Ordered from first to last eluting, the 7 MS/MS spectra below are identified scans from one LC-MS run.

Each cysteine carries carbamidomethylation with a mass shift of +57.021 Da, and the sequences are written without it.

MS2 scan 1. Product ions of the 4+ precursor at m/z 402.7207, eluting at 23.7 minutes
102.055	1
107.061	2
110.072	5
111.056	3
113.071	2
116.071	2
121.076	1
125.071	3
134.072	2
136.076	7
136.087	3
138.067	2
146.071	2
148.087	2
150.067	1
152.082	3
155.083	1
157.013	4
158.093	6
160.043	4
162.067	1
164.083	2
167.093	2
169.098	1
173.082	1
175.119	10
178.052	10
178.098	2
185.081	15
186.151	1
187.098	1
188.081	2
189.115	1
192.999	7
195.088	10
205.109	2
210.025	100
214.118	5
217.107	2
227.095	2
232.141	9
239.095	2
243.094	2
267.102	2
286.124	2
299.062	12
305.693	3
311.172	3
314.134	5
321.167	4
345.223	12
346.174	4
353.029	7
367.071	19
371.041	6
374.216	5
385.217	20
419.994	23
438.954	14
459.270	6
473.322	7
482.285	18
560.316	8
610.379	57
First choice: VNAAIKHDQATNLGR
P(correct): 90%
Modified residues: none | Chemical formula: C67H114N24O22
Peak identities: imm(H) at 110.072; y1-NH3 at 158.093; y1 at 175.119; b2 at 214.118; y2 at 232.141; y3 at 345.223; y4 at 459.270; y5 at 560.316

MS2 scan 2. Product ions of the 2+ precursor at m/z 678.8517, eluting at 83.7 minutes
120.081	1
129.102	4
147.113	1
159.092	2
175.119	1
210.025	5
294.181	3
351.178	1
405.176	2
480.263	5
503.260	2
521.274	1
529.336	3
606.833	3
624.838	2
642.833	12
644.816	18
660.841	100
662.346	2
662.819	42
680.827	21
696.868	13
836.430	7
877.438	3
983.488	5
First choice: SGTKFGEAVWFK
P(correct): 90%
Modified residues: none | Chemical formula: C65H93N15O17
Peak identities: imm(F) at 120.081; y1-H2O at 129.102; y1 at 147.113; imm(W) at 159.092; y2 at 294.181; y3 at 480.263; b5-H2O at 503.260; b5 at 521.274; y10^2+ at 606.833; y7 at 836.430; b9 at 877.438; y8 at 983.488

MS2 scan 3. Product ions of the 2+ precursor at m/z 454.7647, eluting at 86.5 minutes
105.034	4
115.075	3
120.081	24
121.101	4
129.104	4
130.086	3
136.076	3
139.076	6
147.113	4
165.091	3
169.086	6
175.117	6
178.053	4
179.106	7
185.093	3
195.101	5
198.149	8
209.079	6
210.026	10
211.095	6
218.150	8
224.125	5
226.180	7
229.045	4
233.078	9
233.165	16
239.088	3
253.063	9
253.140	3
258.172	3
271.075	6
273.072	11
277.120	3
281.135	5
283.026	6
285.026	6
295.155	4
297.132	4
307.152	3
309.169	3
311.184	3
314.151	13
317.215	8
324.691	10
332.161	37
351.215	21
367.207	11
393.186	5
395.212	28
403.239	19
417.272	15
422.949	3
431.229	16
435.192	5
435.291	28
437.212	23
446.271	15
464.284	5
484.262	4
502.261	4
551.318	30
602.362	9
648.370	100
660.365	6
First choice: LFPSFVAK
P(correct): 99%
Modified residues: none | Chemical formula: C46H69N9O10 | Organism: Chlamydomonas reinhardtii
Peak identities: imm(F) at 120.081; y1-H2O at 129.104; y1-NH3 at 130.086; y1 at 147.113; y2 at 218.150; a2 at 233.165; internal-FPS-H2O at 314.151; y3 at 317.215; y6^2+ at 324.691; internal-FPS at 332.161; internal-PSFV at 431.229; y4 at 464.284; y5 at 551.318; y6 at 648.370

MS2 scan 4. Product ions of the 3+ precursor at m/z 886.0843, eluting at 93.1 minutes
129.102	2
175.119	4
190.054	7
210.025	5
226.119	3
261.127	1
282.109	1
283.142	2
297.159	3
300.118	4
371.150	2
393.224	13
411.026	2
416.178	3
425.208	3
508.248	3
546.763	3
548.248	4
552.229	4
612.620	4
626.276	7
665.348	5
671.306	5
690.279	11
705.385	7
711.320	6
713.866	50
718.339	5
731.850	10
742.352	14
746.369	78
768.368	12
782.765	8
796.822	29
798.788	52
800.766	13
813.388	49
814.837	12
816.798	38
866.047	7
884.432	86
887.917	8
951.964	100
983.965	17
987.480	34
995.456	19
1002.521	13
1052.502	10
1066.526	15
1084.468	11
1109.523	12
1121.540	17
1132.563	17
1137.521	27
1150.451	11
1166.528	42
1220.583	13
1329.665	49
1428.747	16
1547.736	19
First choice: KGDDHAARLESFYGPQAAAYDAFR
P(correct): 90%
Modified residues: none | Chemical formula: C118H170N34O37 | Organism: Chlamydomonas reinhardtii
Peak identities: y1 at 175.119; b3-H2O at 283.142; y3 at 393.224; b4 at 416.178; y4 at 508.248; y10-NH3^2+ at 546.763; y5 at 671.306; y6 at 742.352; y7 at 813.388; y8 at 884.432; y9-NH3 at 995.456; y19^2+ at 1052.502; y10 at 1109.523; b14 at 1547.736

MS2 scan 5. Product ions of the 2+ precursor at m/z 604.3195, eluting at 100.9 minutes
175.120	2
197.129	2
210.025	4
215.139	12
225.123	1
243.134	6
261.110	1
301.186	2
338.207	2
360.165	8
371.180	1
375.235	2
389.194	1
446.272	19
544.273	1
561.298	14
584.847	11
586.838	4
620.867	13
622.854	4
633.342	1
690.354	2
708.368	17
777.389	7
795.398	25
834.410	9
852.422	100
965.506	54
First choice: ELLGSFDASLR
P(correct): 99%
Modified residues: none | Chemical formula: C53H86N14O18 | Organism: Chlamydomonas reinhardtii
Peak identities: y1 at 175.120; a2 at 215.139; b2-H2O at 225.123; b2 at 243.134; b3-H2O at 338.207; y3 at 375.235; y7-H2O^2+ at 389.194; y4 at 446.272; y5-NH3 at 544.273; y5 at 561.298; y6-H2O at 690.354; y6 at 708.368; y7-H2O at 777.389; y7 at 795.398; y8-H2O at 834.410; y8 at 852.422; y9 at 965.506

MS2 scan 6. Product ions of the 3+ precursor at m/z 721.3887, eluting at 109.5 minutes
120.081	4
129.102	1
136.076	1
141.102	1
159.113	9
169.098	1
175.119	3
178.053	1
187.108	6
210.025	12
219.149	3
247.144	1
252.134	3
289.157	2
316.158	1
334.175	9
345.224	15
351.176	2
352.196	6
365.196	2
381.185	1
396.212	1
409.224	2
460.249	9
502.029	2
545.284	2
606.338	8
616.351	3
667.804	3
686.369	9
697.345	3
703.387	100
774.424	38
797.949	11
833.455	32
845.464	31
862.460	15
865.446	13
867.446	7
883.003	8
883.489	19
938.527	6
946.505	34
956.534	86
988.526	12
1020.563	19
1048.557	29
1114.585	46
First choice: SVFVALRGM(+15.99)APATAAPFNGLR
P(correct): 99%
Modified residues: oxidation on M9 | Chemical formula: C97H156N28O26S | Organism: Chlamydomonas reinhardtii
Peak identities: imm(F) at 120.081; a2 at 159.113; b2-H2O at 169.098; y1 at 175.119; b2 at 187.108; internal-VF-CO at 219.149; internal-VF at 247.144; b3 at 334.175; y3 at 345.224; y6^2+ at 352.196; y5 at 606.338; y6-NH3 at 686.369; y6 at 703.387; y7 at 774.424; y17-CH4SO^2+ at 833.455; y8 at 845.464; y17^2+ at 865.446; y9 at 946.505; y19-CH4SO^2+ at 956.534; y19^2+ at 988.526; a10 at 1020.563; b10 at 1048.557; y11 at 1114.585

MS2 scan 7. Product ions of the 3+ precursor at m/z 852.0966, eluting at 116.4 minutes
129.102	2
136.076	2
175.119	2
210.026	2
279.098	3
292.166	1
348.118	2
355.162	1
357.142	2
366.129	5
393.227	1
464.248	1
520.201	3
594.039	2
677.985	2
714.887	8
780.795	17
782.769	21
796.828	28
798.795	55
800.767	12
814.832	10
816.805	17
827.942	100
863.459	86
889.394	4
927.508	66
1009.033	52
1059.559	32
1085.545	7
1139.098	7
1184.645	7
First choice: YDSATYKAPEQVVLYFNAYRR
P(correct): 90%
Modified residues: none | Chemical formula: C118H172N30O34 | Organism: Chlamydomonas reinhardtii
Peak identities: imm(Y) at 136.076; y1 at 175.119; b2 at 279.098; internal-YK at 292.166; b3-H2O at 348.118; internal-PEQ at 355.162; b3 at 366.129; internal-ATYK at 464.248; b5-H2O at 520.201; y11^2+ at 714.887; y13^2+ at 827.942; y14^2+ at 863.459; y15^2+ at 927.508; y16^2+ at 1009.033; y17^2+ at 1059.559; y8-NH3 at 1085.545

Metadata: The sample was obtained from Chlamydomonas reinhardtii. Digested with trypsin. Instrument = Q Exactive HF.